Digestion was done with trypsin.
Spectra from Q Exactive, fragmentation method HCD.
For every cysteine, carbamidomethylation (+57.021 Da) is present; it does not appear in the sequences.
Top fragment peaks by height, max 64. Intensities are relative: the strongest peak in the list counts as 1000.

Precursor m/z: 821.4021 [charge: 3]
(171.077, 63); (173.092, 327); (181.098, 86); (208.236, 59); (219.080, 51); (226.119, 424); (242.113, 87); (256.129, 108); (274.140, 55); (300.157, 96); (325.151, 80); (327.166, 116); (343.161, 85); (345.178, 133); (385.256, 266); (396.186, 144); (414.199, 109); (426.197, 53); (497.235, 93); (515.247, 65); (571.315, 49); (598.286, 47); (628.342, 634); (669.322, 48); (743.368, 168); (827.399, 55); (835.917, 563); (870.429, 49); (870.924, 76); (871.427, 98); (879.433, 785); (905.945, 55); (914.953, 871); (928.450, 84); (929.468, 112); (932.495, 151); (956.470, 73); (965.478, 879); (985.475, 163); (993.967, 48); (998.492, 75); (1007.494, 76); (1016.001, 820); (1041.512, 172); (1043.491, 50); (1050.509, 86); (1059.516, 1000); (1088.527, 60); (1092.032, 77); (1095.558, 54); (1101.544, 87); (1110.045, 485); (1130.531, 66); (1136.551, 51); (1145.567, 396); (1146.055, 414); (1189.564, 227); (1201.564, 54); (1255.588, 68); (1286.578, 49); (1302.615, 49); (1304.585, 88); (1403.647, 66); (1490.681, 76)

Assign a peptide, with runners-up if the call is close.
ATATSTTASPLRDGFGGQDGGELRP (confidence 99%)

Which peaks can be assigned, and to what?
173.092 b2 | 226.119 b3-H2O | 256.129 int ASP | 274.140 int TAT | 300.157 int GEL | 327.166 b4-H2O | 345.178 b4 | 385.256 y3 | 414.199 b5-H2O | 515.247 b6-H2O | 571.315 y5 | 628.342 y6 | 743.368 y7 | 827.399 y16-NH3(2+) | 835.917 y16(2+) | 870.429 y17-H2O(2+) | 870.924 y17-NH3(2+) | 871.427 y8 | 879.433 y17(2+) | 905.945 y18-H2O(2+) | 914.953 y18(2+) | 928.450 y9 | 956.470 y19-H2O(2+) | 965.478 y19(2+) | 985.475 y10 | 1007.494 y20-NH3(2+) | 1016.001 y20(2+) | 1050.509 y21-H2O(2+) | 1059.516 y21(2+) | 1110.045 y22(2+) | 1136.551 y23-H2O(2+) | 1145.567 y23(2+) | 1189.564 y12 | 1286.578 y13-H2O | 1304.585 y13

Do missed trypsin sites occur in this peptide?
The missed-cleavage count is 1, with no cut after R12.